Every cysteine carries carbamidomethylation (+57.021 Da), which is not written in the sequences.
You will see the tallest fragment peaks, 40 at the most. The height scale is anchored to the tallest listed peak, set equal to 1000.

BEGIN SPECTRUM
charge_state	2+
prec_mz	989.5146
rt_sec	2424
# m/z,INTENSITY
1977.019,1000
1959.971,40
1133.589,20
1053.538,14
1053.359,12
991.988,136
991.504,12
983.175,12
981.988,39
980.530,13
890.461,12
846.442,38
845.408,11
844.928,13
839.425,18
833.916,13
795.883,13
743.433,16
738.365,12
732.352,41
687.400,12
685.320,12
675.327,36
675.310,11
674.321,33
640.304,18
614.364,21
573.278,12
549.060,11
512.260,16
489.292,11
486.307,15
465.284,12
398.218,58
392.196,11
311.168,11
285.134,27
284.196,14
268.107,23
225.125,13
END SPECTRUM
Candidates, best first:
1. FHLNYGLLDYQGATPLR | probable
Theoretical neutral mass: 1977.0108 Da; Error: +1.9 ppm; Intensity explained: 15%; Bonds covered: 8 of 16; Species: Caulobacter vibrioides; Stretches of unproven order: F1-H2, L8-Q11, G12-A13, T14-R17
Fragment annotation:
ion	m/z
y4	486.307
y6	614.364
y10	1133.589
b2	285.134
b3	398.218
b4	512.260
b5	675.327
b6	732.352
b11-NH3 2+	674.321
b13-NH3 2+	738.365

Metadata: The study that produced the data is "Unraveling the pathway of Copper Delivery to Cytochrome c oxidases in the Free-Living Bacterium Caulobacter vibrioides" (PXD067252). This one is from Caulobacter vibrioides NA1000. Sample details: strain: NA1000; material: whole cells. Protein digestion was performed with trypsin. Instrument used: timsTOF Pro.